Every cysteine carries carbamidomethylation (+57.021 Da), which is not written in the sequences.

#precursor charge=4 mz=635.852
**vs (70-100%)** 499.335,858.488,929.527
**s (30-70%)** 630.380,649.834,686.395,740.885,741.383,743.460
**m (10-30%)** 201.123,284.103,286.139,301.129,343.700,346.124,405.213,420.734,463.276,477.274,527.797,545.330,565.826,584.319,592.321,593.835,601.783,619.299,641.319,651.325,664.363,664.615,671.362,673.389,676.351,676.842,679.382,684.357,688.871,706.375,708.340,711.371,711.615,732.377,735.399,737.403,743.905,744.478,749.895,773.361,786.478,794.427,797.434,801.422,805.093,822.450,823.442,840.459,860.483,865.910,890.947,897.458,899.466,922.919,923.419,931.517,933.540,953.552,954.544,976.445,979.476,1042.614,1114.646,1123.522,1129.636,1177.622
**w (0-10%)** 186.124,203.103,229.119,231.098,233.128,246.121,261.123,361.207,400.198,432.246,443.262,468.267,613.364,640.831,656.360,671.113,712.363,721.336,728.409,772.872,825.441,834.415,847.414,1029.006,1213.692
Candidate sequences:
- KPRIEESITEDLSLADLMPRVK (99%)
Molecular formula: C110H190N30O36S
Bond coverage: 12 of 21
Taxon: Homo sapiens
Annotated peaks: y(4) = 499.335; y(5) = 630.380; y(6) = 743.460; y(7) = 858.488; y(8) = 929.527; y(9) = 1042.614; y(10) = 1129.636; y(12)++ = 679.382; y(13)++ = 743.905; y(14)++ = 794.427; b(7) = 840.459; b(7)++ = 420.734; b(8) = 953.552; b(8)++ = 477.274; b(9)++ = 527.797; b(10)++ = 592.321; b(11)++ = 649.834; b(12)++ = 706.375; b(13)++ = 749.895; b(16)++ = 899.466; y(13)-NH3++ = 735.399; b(7)-H2O = 822.450; b(7)-NH3 = 823.442; b(8)-H2O++ = 468.267; b(11)-H2O++ = 640.831; b(11)-NH3++ = 641.319; b(13)-H2O++ = 740.885; b(13)-NH3++ = 741.383; b(14)-H2O++ = 797.434; b(16)-NH3++ = 890.947; internal SI = 201.123; internal TE-CO = 203.103; internal DL = 229.119; internal TE = 231.098; internal EES = 346.124; internal PRIEES = 712.363

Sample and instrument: Biological source: Homo sapiens. Conditions of this sample: strain: U2OS; treatment: hydroxyurea; time: 24 h; extract: His10-SUMO-2 conjugate purification (denaturing). The enzyme used for digestion was trypsin. Fragmentation technique: HCD.